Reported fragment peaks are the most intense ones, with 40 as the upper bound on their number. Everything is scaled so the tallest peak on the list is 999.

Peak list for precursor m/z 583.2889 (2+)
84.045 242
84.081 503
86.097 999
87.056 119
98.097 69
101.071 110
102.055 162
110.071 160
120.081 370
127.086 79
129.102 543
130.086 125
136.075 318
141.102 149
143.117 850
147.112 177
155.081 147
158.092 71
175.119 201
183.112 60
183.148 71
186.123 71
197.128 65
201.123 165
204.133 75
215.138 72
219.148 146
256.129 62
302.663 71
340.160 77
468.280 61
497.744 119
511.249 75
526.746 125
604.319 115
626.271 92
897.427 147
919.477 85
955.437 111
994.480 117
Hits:
  LPGN(deam)IDYSGTK (0.50)
Observed mass: 1164.563 Da
Marked peaks:
84.081: immonium K-NH3
86.097: immonium L/I
129.102: y(1)-H2O+
130.086: y(1)-NH3+
136.075: immonium Y
147.112: y(1)+
183.148: a(2)+
526.746: y(10)++
955.437: y(9)+

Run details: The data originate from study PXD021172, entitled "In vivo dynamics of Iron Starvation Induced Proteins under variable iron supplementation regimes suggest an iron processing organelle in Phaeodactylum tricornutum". Organism: Phaeodactylum tricornutum. Experimental condition: material: cells. Protease for the digest: trypsin. Data were collected on Q Exactive Plus.